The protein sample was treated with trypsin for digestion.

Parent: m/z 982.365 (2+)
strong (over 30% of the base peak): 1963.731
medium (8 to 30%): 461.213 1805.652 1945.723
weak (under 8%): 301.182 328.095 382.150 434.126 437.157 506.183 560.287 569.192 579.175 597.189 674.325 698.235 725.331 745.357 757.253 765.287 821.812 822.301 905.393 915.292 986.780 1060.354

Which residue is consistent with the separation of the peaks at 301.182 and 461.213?
A gap of 160.031 fits cysteine (C) with carbamidomethylation, residue mass 160.031.

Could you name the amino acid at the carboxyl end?
Lysine (K)

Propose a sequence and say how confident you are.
{"SAYDC[+57.0215]TGC[+57.0215]GSC[+57.0215]ANVC[+57.0215]PGK": "99%"}

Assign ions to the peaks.
1963.731 is precursor; 461.213 is y4; 1805.652 is y16; 301.182 is y3; 597.189 is b5; 698.235 is b6; 745.357 is y7; 437.157 is b4; 674.325 is y6; 560.287 is y5; 821.812 is y15^2+; 579.175 is b5-H2O; 915.292 is b8; 905.393 is y8; 434.126 is internal DC[+57.0215]TG

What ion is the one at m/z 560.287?
The signal at m/z 560.287 corresponds to y5, namely the last 5 residues (VCPGK), charge 1+.

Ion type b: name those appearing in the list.
b4, b5, b6 and b8.

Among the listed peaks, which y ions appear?
y3, y4, y5, y6, y7, y8, y15 and y16.